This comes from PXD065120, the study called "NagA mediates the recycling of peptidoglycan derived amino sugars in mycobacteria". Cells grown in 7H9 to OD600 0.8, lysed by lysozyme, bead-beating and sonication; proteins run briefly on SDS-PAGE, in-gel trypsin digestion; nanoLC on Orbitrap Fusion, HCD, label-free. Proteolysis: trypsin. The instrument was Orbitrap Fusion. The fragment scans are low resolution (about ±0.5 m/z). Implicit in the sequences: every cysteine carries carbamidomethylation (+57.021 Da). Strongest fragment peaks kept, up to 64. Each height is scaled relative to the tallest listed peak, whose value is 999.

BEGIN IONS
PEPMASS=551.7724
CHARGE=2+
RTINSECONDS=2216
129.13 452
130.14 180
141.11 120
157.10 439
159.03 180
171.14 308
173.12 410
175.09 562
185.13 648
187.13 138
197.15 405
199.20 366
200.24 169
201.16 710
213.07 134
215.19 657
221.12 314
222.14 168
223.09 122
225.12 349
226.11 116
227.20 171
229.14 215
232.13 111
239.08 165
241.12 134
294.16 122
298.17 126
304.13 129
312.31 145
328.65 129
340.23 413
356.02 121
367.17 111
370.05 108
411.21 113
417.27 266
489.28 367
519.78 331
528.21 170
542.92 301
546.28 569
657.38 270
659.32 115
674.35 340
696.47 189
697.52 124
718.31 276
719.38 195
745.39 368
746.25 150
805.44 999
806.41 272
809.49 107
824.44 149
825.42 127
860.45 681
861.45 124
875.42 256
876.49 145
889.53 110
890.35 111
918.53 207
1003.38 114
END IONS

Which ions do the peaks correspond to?
175.09 (y_1+ +R) | 304.13 (y_2+ +E) | 417.27 (y_3+ +L) | 546.28 (y_4+ +E) | 674.35 (y_5+ +Q) | 745.39 (y_6+ +A) | 860.45 (y_7+ +D) | 157.10 (y_1-H2O+) | 225.12 (b_2-H2O+) | 340.23 (b_3-H2O+) | 411.21 (b_4-H2O+) | 215.19 (a_2+) | 542.92 (parent-H2O++) | 746.25 (y_6+ M+1) | 861.45 (y_7+ M+1)

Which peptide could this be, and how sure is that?
ELDAQELER
Posterior probability: 99%

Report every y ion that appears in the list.
y1, y2, y3, y4, y5, y6 and y7.

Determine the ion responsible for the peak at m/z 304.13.
m/z 304.13 is y_2+: the last 2 residues (ER), charge 1+.

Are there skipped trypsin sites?
No site was missed.

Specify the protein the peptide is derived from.
Hemerythrin HHE cation binding region (MSMEG_2415, A0QV17), residues 136 to 144 (other genes whose proteins hold it: 1).